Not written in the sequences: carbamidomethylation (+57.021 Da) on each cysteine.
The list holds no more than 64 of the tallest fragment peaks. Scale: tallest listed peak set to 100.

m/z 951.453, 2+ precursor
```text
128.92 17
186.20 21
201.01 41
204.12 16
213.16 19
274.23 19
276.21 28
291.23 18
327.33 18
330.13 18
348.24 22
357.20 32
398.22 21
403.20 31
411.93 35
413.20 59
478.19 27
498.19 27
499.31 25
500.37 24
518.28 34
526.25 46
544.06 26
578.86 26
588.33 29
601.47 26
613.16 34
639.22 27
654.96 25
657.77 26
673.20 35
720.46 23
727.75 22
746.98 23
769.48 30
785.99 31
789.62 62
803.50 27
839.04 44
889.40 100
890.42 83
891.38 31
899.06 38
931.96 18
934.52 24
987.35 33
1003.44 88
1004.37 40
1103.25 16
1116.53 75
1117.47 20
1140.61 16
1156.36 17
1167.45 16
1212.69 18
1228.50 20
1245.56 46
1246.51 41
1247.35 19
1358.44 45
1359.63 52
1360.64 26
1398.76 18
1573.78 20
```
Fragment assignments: [(478.19, "y4"), (889.40, "y8"), (1003.44, "y9 +N"), (1116.53, "y10 +L"), (1245.56, "y11 +E"), (1358.44, "y12 +L"), (201.01, "b2 +AE"), (330.13, "b3 +E"), (1228.50, "y11-NH3"), (413.20, "b4-H2O"), (526.25, "b5-H2O"), (639.22, "b6-H2O"), (403.20, "a4"), (1004.37, "y9 iso1"), (1117.47, "y10 iso1"), (1246.51, "y11 iso1")]
What it could be: {"AEETILELNPAENTDDK": 0.99}
Elemental formula: C79H128N20O34; Calculated mass: 1900.8902 Da; Explained intensity: 36%; Source protein: Hypoxia up-regulated protein 1 (hyou1, Q7ZUW2); Organism: Danio rerio; Stretches of unproven order: A1-E2, T4-I5, P10-N13, T14-K17

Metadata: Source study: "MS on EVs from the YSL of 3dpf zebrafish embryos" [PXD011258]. The sample was taken from Danio rerio. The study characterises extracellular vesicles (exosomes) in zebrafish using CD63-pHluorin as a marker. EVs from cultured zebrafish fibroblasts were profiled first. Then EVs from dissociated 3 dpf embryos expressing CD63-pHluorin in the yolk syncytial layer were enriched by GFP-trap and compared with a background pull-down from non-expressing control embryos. Recorded for this sample: material: extracellular vesicles. For digestion, trypsin was used. Recorded with HCD fragmentation (instrument: LTQ Orbitrap). Expect fragment mass errors of up to 0.5 m/z.